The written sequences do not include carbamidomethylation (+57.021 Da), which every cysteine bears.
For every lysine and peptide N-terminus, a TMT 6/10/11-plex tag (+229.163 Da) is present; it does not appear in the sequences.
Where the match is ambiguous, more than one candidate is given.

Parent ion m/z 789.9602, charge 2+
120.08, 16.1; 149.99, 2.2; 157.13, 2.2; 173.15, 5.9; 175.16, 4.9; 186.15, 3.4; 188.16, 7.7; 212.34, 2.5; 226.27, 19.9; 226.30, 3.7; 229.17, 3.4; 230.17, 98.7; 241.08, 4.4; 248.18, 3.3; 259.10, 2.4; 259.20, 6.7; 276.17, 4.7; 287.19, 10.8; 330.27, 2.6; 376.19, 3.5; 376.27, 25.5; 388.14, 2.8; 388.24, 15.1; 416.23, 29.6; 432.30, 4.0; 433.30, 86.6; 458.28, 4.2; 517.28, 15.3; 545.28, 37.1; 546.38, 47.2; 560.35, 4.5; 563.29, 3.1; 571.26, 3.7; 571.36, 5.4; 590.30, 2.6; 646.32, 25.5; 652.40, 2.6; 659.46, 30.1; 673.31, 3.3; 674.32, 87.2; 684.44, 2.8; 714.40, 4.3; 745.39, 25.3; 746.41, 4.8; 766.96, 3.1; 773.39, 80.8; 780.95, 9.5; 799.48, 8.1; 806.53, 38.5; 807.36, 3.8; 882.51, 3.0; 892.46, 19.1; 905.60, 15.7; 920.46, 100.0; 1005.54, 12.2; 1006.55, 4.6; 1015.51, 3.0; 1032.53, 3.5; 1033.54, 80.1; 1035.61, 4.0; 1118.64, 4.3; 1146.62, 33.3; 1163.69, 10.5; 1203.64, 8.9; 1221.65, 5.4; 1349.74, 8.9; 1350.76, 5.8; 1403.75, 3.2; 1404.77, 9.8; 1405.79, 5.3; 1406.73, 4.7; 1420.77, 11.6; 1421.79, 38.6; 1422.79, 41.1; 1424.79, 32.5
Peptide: GEEEVFLIGK, probability 99%
Modified residues: only the fixed ones; Intensity explained: 75%; Bond coverage: 9 of 9; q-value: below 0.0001; Species: Homo sapiens
Assigned peaks:
- imm(F), 120.08
- cleaved tag, 230.17
- a1+, 259.20
- b1+, 287.19
- int. EVF, 376.19
- y1+, 376.27
- a2+, 388.24
- b2+, 416.23
- y2+, 433.30
- a3+, 517.28
- b3+, 545.28
- y3+, 546.38
- a4+, 646.32
- y4+, 659.46
- b4+, 674.32
- a5+, 745.39
- b5+, 773.39
- prec-H2O++, 780.95
- y5+, 806.53
- a6+, 892.46
- y6+, 905.60
- b6+, 920.46
- a7+, 1005.54
- b7+, 1033.54
- b8+, 1146.62
- y8+, 1163.69
- b9+, 1203.64

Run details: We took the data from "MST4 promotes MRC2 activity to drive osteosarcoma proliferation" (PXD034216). The sample was taken from Homo sapiens. Sample details: strain: SaOS-2; material: osteosarcoma cells; tmt mix: MST4 overexpression and empty vector control, three replicates each. Enzyme used for proteolysis: trypsin. Fragmentation by HCD; spectra measured on Orbitrap Fusion.